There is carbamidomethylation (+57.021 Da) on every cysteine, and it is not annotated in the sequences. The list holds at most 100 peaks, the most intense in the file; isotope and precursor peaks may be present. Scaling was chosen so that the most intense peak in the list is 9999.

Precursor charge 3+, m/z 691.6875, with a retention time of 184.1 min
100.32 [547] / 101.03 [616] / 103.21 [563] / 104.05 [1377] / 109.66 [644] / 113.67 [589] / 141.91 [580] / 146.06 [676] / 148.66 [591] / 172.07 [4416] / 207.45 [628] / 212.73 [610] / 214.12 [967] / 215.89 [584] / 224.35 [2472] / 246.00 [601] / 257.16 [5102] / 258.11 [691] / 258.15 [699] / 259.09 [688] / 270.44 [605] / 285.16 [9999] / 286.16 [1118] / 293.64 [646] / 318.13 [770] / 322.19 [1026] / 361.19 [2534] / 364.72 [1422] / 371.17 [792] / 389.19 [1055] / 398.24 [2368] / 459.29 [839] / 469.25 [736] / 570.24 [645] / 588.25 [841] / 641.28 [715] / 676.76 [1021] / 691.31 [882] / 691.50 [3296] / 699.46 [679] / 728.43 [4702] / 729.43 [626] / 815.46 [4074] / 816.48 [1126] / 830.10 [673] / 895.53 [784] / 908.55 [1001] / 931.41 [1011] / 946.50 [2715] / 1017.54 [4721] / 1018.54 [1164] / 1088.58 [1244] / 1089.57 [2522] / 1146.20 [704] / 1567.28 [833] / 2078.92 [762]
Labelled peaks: y5 = 459.29, y8 +PTA = 728.43, y8++ = 364.72, y9 +S = 815.46, y10 +M = 946.50, y11 +A = 1017.54, y12 +A = 1088.58, b1 +(+43.01)-G = 101.03, b2 +A = 172.07, b3 +I = 285.16, b4 +L = 398.24, a3 = 257.16, internal-AAA = 214.12, internal-EE = 259.09, M immonium = 104.05, b3 M+1 = 286.16, y8 M+1 = 729.43, y11 M+1 = 1018.54
Peptide: (+43.01)-GAILSEEELAAMSPTAAAVAK (firm)
Molecular formula: C88H149N23O32S | Monoisotopic mass: 2072.0460 Da | Mass error: -2.6 ppm | Matched intensity: 57% | Bonds covered: 10 of 20 | Precursor neutral mass: 2072.041 Da | Residues whose order the peaks leave open: S5-L9, P14-A16, A17-K21

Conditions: Species sampled: Homo sapiens. Sample conditions: material: cells; strain: 143B.TK- and its rho0 derivative (mixed); method: SILAC labelling, Q Exactive; silac mix: rho0 cells versus parental 143B.TK- cells. Peptides were generated by digestion with trypsin. Peptide fragmentation: HCD.